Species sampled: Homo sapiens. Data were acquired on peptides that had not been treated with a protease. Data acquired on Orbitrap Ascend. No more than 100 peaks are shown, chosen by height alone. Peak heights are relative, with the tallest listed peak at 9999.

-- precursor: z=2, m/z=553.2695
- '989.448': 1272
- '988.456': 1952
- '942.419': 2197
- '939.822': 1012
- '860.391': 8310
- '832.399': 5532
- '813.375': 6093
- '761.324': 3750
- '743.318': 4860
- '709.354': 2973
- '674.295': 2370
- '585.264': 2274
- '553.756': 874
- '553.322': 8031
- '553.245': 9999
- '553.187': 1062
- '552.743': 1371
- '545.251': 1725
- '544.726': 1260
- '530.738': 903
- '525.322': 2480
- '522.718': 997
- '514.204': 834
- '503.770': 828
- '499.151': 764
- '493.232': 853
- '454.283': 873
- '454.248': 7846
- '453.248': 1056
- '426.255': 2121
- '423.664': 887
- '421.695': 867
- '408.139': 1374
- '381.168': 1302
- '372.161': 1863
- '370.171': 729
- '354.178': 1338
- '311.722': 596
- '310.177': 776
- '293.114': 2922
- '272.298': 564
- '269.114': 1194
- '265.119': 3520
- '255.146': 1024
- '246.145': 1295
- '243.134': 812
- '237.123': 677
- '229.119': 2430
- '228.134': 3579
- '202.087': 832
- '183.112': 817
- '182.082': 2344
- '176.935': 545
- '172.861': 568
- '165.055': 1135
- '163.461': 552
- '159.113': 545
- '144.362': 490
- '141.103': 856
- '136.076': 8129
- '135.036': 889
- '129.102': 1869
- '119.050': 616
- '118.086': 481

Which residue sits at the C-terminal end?
Valine (V)

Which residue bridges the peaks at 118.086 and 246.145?
Gap of 128.059 observed, consistent with residue mass 128.059 for glutamine (Q).

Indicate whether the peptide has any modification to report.
No, none to report.

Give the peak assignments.
118.086 is y(1) +V | 246.145 is y(2) +Q | 545.251 is b(4) | 674.295 is b(5) +E | 761.324 is b(6) +S | 381.168 is b(6)^2+ | 860.391 is b(7) +V | 988.456 is b(8) +Q | 228.134 is y(2)-18 | 229.119 is y(2)-17 | 743.318 is b(6)-18 | 372.161 is b(6)-18^2+ | 421.695 is b(7)-18^2+ | 832.399 is a(7)

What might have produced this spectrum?
REMQESVQV, very high
Another precursor seems to contribute: YEDISQDHV/2 at m/z 553.25, with 255.146 is y(2) | 293.114 is b(2) | 370.171 is y(3) | 408.139 is b(3) | 585.264 is y(5) | 813.375 is y(7) | 942.419 is y(8)